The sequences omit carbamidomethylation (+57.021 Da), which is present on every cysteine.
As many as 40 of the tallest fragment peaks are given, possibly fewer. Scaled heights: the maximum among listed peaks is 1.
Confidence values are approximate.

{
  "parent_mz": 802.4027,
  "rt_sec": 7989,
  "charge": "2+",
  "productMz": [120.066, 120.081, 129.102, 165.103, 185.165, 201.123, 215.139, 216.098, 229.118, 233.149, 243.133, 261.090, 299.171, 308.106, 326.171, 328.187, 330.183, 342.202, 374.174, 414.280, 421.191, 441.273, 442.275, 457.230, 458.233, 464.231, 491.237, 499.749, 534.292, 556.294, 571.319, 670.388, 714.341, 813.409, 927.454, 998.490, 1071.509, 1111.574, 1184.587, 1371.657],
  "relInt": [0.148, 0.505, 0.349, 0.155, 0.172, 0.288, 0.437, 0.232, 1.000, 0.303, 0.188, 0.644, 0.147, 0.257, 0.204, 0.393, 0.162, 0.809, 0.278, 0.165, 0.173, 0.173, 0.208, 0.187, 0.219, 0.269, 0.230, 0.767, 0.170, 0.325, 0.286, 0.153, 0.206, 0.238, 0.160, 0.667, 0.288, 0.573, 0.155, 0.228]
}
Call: KNENDIVNAIMELT, probability 99%
PTMs: none
Monoisotopic mass: 1602.7923 Da
Cleavages seen: 7 of 13
Protein's organism: Nematostella vectensis
Measured neutral mass: 1602.791 Da
Peptide ends: one end was not made by the enzyme
Stretches of unproven order: K1-I6, M11-E12
Annotation: 499.749 -> b9^2+, 998.490 -> b9, 1111.574 -> b10, 215.139 -> y2-18, 328.187 -> int. DIV, 556.294 -> b10^2+, 233.149 -> y2, 374.174 -> int. IME, 464.231 -> b8^2+, 813.409 -> b7, 491.237 -> b9-17^2+, 1371.657 -> b12, 714.341 -> b6, 927.454 -> b8, 120.066 -> y1, 299.171 -> int. NAI

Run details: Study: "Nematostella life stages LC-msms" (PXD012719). The sample analysed here came from Nematostella vectensis. The enzyme used for digestion was trypsin. How were the spectra acquired? On Q Exactive, using HCD.